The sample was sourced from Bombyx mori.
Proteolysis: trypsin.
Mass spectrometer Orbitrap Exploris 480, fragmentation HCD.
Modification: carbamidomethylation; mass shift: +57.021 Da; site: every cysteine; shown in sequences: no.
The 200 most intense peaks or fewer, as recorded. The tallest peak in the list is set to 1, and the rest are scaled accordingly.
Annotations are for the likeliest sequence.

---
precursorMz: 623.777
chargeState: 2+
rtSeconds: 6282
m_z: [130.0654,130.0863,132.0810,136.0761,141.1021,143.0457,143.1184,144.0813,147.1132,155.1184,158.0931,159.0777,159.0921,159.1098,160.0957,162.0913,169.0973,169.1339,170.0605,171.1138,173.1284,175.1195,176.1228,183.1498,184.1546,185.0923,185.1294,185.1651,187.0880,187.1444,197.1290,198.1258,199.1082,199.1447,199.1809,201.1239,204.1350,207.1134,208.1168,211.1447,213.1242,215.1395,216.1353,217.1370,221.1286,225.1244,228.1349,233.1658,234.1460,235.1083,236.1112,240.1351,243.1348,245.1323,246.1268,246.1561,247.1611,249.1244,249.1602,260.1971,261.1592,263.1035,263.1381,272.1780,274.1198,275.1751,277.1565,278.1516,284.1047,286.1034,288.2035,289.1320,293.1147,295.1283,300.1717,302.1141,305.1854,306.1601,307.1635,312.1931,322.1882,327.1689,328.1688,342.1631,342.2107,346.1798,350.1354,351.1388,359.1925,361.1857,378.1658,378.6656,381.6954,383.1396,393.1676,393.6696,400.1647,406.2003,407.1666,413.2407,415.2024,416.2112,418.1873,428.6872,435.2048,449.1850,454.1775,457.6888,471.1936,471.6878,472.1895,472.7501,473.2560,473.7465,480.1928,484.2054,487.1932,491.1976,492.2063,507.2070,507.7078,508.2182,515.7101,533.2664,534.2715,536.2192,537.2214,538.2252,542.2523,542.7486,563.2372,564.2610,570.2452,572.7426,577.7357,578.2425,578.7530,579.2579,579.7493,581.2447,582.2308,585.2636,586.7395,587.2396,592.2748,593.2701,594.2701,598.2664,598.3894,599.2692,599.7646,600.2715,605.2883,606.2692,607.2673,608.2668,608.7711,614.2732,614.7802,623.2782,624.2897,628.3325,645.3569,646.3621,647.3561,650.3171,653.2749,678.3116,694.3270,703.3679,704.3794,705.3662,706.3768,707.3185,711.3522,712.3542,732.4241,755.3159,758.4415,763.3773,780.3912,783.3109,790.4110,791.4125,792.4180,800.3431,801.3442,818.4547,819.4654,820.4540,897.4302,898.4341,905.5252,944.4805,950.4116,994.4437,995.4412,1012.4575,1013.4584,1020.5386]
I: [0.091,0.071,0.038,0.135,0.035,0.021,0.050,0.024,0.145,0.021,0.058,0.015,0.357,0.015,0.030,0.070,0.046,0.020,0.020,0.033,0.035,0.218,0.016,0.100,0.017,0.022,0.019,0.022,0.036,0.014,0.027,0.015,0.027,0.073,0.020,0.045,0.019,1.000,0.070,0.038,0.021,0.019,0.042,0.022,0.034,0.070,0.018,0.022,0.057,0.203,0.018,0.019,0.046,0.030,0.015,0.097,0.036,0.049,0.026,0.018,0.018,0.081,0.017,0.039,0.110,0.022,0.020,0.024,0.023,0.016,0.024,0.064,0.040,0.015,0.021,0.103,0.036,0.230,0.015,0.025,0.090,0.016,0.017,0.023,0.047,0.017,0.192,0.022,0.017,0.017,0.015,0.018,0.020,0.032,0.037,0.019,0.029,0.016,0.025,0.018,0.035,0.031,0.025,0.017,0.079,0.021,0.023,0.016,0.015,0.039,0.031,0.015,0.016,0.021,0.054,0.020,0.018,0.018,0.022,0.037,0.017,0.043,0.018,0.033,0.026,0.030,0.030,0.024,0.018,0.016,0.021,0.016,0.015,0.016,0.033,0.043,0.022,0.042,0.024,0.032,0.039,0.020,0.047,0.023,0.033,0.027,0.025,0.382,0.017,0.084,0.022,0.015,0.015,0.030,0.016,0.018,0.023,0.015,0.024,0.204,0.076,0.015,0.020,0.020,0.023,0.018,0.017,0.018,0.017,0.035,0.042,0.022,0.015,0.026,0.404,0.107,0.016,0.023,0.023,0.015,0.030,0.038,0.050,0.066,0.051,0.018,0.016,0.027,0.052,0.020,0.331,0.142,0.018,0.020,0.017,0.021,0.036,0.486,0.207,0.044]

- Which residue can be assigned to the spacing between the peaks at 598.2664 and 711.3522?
  The interval measures 113.0858 and matches leucine or isoleucine (L/I), residue mass 113.0841.

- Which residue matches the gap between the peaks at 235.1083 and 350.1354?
  That is a gap of 115.0271, so it matches aspartate (D) (residue mass 115.0269).

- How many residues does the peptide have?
  The peptide has 9 residues.

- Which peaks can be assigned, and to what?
  - y1 +R, 175.1195
- y2 +M, 306.1601
- y3 +E, 435.2048
- y4 +Y, 598.2664
- y5 +L, 711.3522
- y6 +W, 897.4302
- y7 +D, 1012.4575
- b2 +SF, 235.1083
- b3 +D, 350.1354
- b4 +W, 536.2192
- y1-NH3, 158.0931
- y2-NH3, 289.1320
- y4-NH3, 581.2447
- y5-NH3, 694.3270
- y7-H2O, 994.4437
- a2, 207.1134
- a4, 508.2182
- parent-H2O^2+, 614.7802
- int LY-CO, 249.1602
- int FD, 263.1035
- int WL-CO, 272.1780
- int DW-CO, 274.1198
- int LY, 277.1565
- int YE, 293.1147
- int WL, 300.1717
- int DW, 302.1141
- int LYE, 406.2003
- int FDW, 449.1850
- int WLYE, 592.2748
- imm(Y), 136.0761
- imm(W), 159.0921
- imm(W) M+1, 160.0957
- y1 M+1, 176.1228
- a2 M+1, 208.1168
- b2 M+1, 236.1112
- y2 M+1, 307.1635
- b3 M+1, 351.1388
- y4 M+1, 599.2692
- y4 M+2, 600.2715
- y5 M+1, 712.3542
- y6 M+1, 898.4341
- y7 M+1, 1013.4584

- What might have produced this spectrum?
  SFDWLYEMR (fairly confident, 90%)

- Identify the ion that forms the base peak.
  That's a2 at m/z 207.1134, in other words the first 2 residues (SF), charge 1+, minus CO.

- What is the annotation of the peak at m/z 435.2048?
  It is y3 at m/z 435.2048: the last 3 residues (EMR), charge 1+.

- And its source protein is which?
  Dynein heavy chain, cytoplasmic (A0A8R2M4E9), residues 1830 to 1838 (shared; other genes: 4).

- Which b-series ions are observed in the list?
  b2, b3 and b4.